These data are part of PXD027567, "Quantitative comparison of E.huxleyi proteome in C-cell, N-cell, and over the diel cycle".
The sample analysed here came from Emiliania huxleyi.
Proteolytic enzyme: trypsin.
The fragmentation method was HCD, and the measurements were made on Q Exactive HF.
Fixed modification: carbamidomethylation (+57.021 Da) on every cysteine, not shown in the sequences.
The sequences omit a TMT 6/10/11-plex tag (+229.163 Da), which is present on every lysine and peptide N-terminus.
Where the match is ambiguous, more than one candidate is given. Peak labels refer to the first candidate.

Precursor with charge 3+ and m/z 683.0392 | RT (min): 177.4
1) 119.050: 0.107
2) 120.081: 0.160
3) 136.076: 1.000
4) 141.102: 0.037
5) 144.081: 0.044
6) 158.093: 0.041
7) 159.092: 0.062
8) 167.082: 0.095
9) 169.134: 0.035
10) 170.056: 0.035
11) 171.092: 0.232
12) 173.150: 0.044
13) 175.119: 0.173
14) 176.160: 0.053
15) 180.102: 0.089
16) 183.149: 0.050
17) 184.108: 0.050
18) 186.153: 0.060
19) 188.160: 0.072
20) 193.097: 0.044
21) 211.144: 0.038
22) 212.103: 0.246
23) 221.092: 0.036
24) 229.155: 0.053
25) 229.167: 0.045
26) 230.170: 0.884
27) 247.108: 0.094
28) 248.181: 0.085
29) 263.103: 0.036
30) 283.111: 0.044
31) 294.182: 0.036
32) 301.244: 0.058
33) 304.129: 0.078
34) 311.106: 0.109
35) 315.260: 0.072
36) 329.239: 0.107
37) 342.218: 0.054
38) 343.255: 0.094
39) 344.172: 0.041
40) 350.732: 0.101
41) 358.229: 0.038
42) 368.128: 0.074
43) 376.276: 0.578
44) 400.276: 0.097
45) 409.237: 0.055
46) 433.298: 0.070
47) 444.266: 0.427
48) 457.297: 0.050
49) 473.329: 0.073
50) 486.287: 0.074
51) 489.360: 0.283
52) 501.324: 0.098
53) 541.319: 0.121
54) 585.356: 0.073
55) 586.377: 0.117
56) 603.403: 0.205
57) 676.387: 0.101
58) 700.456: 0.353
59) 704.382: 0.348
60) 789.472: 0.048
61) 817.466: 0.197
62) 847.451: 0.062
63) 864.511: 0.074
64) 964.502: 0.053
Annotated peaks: 376.276 [y1 +K], 489.360 [y2 +L], 603.403 [y3 +N], 700.456 [y4 +P], 350.732 [y4^2], 329.239 [b1 +V], 444.266 [b2 +D], 541.319 [b3 +P], 704.382 [b4 +Y], 817.466 [b5 +I], 964.502 [b6 +M[+15.9949]], 586.377 [y3-17], 342.218 [y4-17^2], 301.244 [a1], 676.387 [a4], 789.472 [a5], 184.108 [PN-28 internal], 193.097 [YG-28 internal], 212.103 [PN internal], 221.092 [YG internal], 283.111 [M[+15.9949]Y-28 internal], 311.106 [M[+15.9949]Y internal], 368.128 [M[+15.9949]YG internal], 136.076 [imm(Y)], 230.170 [tag ion]
Leading candidate: VDPYIM[+15.9949]YGYPNLK
Estimated confidence: confident, 99%
Modifications: oxidation on M6
Formula: C91[13C]8H149N17[15N]2O25S
Theoretical neutral mass: 2046.0902 Da
Matched intensity: 67%
Cleavages seen: 10 of 12
Precursor neutral mass: 2046.096 Da